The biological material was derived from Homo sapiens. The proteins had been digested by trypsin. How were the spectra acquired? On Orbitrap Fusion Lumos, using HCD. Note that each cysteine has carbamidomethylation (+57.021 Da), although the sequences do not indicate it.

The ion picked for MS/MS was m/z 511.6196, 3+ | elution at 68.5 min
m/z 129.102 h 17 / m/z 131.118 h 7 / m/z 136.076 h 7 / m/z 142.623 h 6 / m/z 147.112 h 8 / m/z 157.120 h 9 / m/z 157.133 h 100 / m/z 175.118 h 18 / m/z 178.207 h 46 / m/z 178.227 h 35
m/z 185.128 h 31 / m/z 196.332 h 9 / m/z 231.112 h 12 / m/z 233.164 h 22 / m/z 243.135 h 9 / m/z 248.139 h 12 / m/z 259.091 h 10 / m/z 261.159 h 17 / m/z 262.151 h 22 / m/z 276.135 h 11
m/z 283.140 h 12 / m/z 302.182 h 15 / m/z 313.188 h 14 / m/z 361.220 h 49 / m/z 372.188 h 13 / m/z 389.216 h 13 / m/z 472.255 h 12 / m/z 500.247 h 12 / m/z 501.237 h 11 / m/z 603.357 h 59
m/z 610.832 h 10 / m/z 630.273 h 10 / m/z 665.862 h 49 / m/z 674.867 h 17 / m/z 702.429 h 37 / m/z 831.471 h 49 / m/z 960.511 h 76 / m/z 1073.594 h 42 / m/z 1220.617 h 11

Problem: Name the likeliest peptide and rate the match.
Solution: ALQFLEEVK(gg)VSR [very high, 99%]

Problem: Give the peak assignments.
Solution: 157.133 (a_2) | 175.118 (y_1) | 185.128 (b_2) | 233.164 (int. FL-CO) | 243.135 (int. LE) | 248.139 (int. QF-CO) | 259.091 (int. EE) | 261.159 (int. FL) | 262.151 (y_2) | 276.135 (int. QF) | 302.182 (y_4²⁺) | 313.188 (b_3) | 361.220 (y_3) | 389.216 (int. LQF) | 603.357 (y_4) | 610.832 (y_9²⁺) | 665.862 (y_10-H2O²⁺) | 674.867 (y_10²⁺) | 702.429 (y_5) | 831.471 (y_6) | 960.511 (y_7) | 1073.594 (y_8)

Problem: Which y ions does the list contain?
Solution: y1, y2, y3, y4, y5, y6, y7, y8, y9 and y10.

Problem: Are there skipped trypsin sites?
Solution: No missed cleavages.